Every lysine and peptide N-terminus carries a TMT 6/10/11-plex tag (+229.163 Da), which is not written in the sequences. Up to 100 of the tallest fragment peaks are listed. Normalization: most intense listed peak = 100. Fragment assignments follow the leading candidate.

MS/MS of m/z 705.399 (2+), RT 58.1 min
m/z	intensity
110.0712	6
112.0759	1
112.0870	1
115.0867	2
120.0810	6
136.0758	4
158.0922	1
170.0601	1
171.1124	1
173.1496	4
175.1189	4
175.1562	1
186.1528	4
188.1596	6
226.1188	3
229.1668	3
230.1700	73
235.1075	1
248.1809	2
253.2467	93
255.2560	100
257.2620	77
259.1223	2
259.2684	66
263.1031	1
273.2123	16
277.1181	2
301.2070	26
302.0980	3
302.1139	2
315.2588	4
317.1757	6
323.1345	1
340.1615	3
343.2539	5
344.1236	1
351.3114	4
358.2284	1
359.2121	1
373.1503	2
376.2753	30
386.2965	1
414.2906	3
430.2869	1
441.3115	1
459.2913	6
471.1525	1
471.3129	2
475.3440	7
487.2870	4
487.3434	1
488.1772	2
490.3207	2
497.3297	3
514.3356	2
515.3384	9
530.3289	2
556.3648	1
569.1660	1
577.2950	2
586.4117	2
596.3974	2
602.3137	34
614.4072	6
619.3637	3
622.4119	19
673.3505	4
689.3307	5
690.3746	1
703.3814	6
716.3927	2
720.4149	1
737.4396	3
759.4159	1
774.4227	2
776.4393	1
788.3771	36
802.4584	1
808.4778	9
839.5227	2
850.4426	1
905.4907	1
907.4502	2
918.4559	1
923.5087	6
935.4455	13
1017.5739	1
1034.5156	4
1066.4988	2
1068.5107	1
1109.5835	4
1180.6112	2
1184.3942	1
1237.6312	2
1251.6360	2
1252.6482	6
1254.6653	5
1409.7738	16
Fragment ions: 120.08: immonium F, 230.17: cleaved tag, 273.21: a1+, 301.21: b1+, 302.10: int. DAD, 373.15: int. WDA, 376.28: y1+, 459.29: a2+, 475.34: y2+, 487.29: b2+, 488.18: int. WDAD, 602.31: b3+, 622.41: y3+, 673.35: b4+, 720.41: y4-NH3+, 737.44: y4+, 788.38: b5+, 808.48: y5+, 905.49: y6-H2O+, 907.45: a6+, 923.51: y6+, 935.45: b6+, 1034.52: b7+, 1109.58: y7+, 1409.77: precursor+
Assignment: AWDADFVK, probability 0.99
Modified residues: only the fixed ones; Calculated mass: 1408.7756 Da; Share of listed intensity explained: 39%; Bonds covered: 7 of 7; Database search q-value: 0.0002; From protein: SKP1-like protein (KIW84_024449, A0A9D4YI13); Residues whose order the peaks leave open: none

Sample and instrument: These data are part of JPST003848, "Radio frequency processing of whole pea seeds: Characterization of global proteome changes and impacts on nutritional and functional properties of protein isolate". Taxonomy: Lathyrus oleraceus subsp. oleraceus. Sample conditions: material: seed protein isolate. The peptides come from proteins digested with trypsin. The mass spectrometer used for acquisition was Q Exactive.